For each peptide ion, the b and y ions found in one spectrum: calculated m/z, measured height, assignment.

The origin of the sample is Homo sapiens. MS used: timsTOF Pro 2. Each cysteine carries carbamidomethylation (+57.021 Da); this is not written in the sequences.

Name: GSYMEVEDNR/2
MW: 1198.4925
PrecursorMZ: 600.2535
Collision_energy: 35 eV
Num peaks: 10
289.16 57 y2
308.12 63 b3
404.19 66 y3
439.16 57 b4
533.23 53 y4
568.21 55 b5
632.30 48 y5
761.34 100 y6
892.38 85 y7
1055.45 37 y8

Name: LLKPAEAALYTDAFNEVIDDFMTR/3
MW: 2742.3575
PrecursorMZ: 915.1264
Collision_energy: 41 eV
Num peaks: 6
669.30 44 y5
784.33 37 y6
794.48 43 b8
897.41 100 y7
1125.52 23 y9
1239.57 44 y10

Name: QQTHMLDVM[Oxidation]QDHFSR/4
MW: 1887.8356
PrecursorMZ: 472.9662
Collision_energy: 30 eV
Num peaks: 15
262.15 63 y2
273.64 75 y4++
358.17 59 b3
409.22 76 y3
468.70 65 y7++
477.23 81 b8++
518.24 94 y8++
546.28 56 y4
575.75 64 y9++
632.29 55 y10++
661.31 25 y5
789.36 82 y6
854.38 100 b7
936.40 43 y7
953.45 55 b8

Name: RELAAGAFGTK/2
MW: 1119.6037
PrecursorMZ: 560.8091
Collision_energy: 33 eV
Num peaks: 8
452.25 69 y4
523.29 100 y5
669.37 94 b7
722.38 53 y8
816.44 84 b8
835.47 61 y9
873.46 67 b9
974.51 57 b10

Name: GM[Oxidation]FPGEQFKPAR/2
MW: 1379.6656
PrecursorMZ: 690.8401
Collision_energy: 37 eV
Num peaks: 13
205.06 50 b2
343.21 73 y3
352.13 64 b3
618.37 34 y5
635.25 63 b6
746.43 23 y6
875.47 38 y7
910.38 44 b8
932.49 31 y8
1029.55 100 y9
1135.52 33 b10
1176.62 23 y10
1206.56 41 b11

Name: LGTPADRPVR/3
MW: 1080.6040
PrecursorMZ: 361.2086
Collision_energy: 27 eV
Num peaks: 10
274.19 40 y2
356.19 37 b7++
357.21 32 y6++
371.24 49 y3
405.73 41 y7++
456.26 39 y8++
484.77 100 y9++
711.38 30 b7
713.41 20 y6
810.46 42 y7

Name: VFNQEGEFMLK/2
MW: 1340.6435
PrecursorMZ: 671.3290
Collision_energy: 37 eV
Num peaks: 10
361.19 100 b3
538.31 8 y4
618.29 38 b5
667.35 29 y5
724.37 54 y6
853.41 45 y7
981.47 29 y8
1095.51 18 y9
1195.55 45 b10
1242.58 41 y10

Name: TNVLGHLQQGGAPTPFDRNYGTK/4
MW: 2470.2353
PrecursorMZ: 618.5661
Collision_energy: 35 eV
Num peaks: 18
427.21 76 y7++
485.27 36 b5
549.27 100 y9++
553.29 28 b11++
582.29 39 y5
599.80 75 y10++
648.32 90 y11++
735.41 58 b7
738.39 42 y6
740.86 66 y14++
804.89 53 y15++
853.42 49 y7
868.92 53 y16++
1000.48 16 y8
1022.50 75 y19++
1079.05 8 y20++
1097.54 69 y9
1295.64 48 y11

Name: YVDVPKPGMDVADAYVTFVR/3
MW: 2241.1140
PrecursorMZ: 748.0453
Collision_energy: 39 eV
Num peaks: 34
263.14 45 b2
274.19 66 y2
378.17 71 b3
421.26 46 y3
477.23 88 b4
521.27 72 y9++
522.30 51 y4
551.77 38 b10++
574.29 48 b5
621.37 100 y5
694.33 58 b13++
722.35 20 y13++
729.85 41 b14++
770.88 67 y14++
784.44 52 y6
834.92 54 y15++
855.47 34 y7
856.46 30 b8
883.45 80 y16++
911.44 41 b17++
932.98 91 y17++
970.50 95 y8
987.50 41 b9
990.50 98 y18++
1040.03 61 y19++
1041.54 41 y9
1102.52 58 b10
1140.60 42 y10
1201.59 50 b11
1255.63 27 y11
1272.63 39 b12
1387.66 38 b13
1458.69 30 b14
1540.75 46 y14